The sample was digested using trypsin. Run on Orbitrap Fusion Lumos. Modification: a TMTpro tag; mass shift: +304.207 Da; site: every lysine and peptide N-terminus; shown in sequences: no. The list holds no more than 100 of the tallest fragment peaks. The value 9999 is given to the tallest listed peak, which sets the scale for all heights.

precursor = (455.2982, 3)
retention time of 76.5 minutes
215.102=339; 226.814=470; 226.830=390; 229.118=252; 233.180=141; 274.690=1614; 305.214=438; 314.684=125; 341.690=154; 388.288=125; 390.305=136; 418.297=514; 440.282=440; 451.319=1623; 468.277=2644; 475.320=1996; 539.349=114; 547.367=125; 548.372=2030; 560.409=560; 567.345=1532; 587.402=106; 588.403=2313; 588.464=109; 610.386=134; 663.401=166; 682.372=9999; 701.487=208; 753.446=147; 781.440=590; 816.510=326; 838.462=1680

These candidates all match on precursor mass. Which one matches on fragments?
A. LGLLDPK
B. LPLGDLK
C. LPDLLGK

Answer: A
The b and y ion matches total 9 for A, 2 for B and 2 for C.

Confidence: 99%
Marked peaks:
ion	m/z
b(3)	588.40
y(2)	548.37
b(2)	475.32
y(1)	451.32
y(2)^2	274.69
a(3)	560.41
b(1)	418.30
tag ion	305.21
b(5)	816.51
b(4)	701.49
y(3)	663.40
a(1)	390.31